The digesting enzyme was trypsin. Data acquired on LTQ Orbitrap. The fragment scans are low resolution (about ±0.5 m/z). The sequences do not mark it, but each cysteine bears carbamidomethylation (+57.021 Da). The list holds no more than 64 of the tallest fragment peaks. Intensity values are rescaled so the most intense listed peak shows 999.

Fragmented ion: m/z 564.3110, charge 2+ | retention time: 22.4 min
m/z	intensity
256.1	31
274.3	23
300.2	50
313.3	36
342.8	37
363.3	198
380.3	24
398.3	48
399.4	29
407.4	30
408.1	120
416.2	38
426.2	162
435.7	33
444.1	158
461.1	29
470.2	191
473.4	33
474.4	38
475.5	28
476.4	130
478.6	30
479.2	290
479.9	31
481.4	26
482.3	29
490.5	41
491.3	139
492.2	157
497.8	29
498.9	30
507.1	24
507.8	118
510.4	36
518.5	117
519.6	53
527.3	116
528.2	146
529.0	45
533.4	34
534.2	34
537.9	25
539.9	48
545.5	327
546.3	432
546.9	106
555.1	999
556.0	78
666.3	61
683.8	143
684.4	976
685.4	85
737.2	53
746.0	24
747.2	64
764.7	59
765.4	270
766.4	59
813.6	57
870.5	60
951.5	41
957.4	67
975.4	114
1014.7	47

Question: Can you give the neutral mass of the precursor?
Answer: Using (m/z − 1.00728) × 2, the mass is 1126.607 Da.

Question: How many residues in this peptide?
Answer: 11 residues long.

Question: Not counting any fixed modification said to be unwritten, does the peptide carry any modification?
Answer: Yes. To be listed: a heavy SILAC label on K11.

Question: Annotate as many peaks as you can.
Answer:
363.3,y3
426.2,b5-H2O
444.1,b5
470.2,y9-H2O++
479.2,y9++ or b10-H2O++
482.3,y4-H2O
507.8,y10++
555.1,parent-H2O++
666.3,y6-H2O
684.4,y6
685.4,y6 isotope
747.2,b8-H2O
765.4,b8
766.4,b8 isotope
870.5,y8
975.4,b10

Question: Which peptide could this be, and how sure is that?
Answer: LGSGEPSHPIK(+6.02) (99%)

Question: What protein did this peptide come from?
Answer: Arginyl-tRNA--protein transferase 1 (Ate1, Q9Z2A5), residues 179 to 189.